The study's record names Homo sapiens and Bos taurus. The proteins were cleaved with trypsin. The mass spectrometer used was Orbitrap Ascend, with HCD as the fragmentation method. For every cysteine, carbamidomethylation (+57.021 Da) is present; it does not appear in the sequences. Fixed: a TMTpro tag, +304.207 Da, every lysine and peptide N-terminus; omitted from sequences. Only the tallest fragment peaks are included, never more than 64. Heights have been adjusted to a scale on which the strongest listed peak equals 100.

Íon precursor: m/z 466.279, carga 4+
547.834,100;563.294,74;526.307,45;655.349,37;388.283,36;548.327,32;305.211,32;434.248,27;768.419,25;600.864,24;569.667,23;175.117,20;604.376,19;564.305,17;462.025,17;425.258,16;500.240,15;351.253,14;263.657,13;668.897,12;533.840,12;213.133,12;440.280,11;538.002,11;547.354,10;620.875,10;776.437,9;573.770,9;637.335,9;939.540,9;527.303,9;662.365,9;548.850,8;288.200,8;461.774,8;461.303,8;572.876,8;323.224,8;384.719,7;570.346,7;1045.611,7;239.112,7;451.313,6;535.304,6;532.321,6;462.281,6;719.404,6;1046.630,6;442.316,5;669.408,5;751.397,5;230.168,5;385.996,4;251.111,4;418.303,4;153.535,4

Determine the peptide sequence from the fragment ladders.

The 4+ precursor ion, m/z 466.279, has neutral mass 1861.087 Da.

y series (read from the C-terminus; start 19.018, water plus a proton):
y1 175.117: +156.099 = R
y2 288.200: +113.083 = L/I
y3 425.258: +137.058 = H
y4 526.307: +101.049 = T
y5 655.349: +129.042 = E
Step from the final y ion to the whole peptide (MH+): 1206.75 = a stretch of undetermined residues

From the N-terminus, the b series, with one proton (1.007) as its origin:
b2 563.294: +562.287 = tentatively E + E, after taking off the terminal +304.21
b3 662.365: +99.071 = V

Across the two ladders, b 662.365 to the complement of y 655.349: 545.39 = possibly K(+304.21) + L/I (order not shown)

From these steps alone: [gap 562.287]V[gap 545.39]ETHLR. Any L could be I.

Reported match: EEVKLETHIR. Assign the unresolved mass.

[TMTpro]-EE accounts for the 562.287 gap (calc. 562.292).
K[TMTpro]L accounts for the 545.39 gap (calc. 545.386).
Total: 1861.092 Da calculated, 1861.087 Da from the precursor.

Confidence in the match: 0.99
Peak identities: 547.83 -> b4 2+; 563.29 -> b2; 526.31 -> y4; 655.35 -> y5; 305.21 -> cleaved tag; 600.86 -> y7 2+; 175.12 -> y1; 604.38 -> b5 2+; 462.03 -> prec-NH3 4+; 425.26 -> y3; 263.66 -> y4 2+; 668.90 -> b6 2+; 213.13 -> y3 2+; 637.34 -> y5-H2O; 662.37 -> b3; 288.20 -> y2; 461.77 -> prec-H2O 4+; 384.72 -> y6 2+; 239.11 -> TH internal; 535.30 -> a2; 751.40 -> y6-NH3